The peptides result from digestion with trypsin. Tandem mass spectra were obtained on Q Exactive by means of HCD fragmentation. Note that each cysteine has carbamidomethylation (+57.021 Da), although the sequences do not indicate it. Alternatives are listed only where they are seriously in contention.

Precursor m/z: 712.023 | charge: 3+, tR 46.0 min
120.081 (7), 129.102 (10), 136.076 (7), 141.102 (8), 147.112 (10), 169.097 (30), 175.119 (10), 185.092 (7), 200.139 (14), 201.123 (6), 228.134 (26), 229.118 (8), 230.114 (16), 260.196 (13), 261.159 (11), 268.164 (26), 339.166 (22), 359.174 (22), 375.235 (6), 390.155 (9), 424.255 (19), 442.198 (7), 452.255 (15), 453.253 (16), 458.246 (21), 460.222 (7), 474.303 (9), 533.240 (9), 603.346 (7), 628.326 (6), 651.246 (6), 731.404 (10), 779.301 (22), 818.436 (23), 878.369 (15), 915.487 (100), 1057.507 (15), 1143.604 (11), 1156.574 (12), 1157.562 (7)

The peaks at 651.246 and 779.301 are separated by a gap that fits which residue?
Observed 128.055, residue mass 128.059, matched to glutamine (Q).

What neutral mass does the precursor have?
Mass (neutral) 2133.047 Da, computed as (m/z − 1.00728) × 3.

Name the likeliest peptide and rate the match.
INM[Oxidation]M[Oxidation]EQVLDIPSQEVISR
Confidence: 0.99
Also possible: none

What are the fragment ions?
175.119 = y1 | 185.092 = int. PS | 200.139 = a2 | 201.123 = int. IS | 228.134 = b2 | 229.118 = int. LD | 375.235 = y3 | 458.246 = y8^2 | 474.303 = y4 | 603.346 = y5 | 651.246 = b5 | 731.404 = y6 | 779.301 = b6 | 818.436 = y7 | 878.369 = b7 | 915.487 = y8 | 1143.604 = y10

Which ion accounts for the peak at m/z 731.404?
You are looking at y6 at m/z 731.404, which corresponds to the last 6 residues (QEVISR), charge 1+.

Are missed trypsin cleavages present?
None present.

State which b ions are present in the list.
b2, b5, b6 and b7.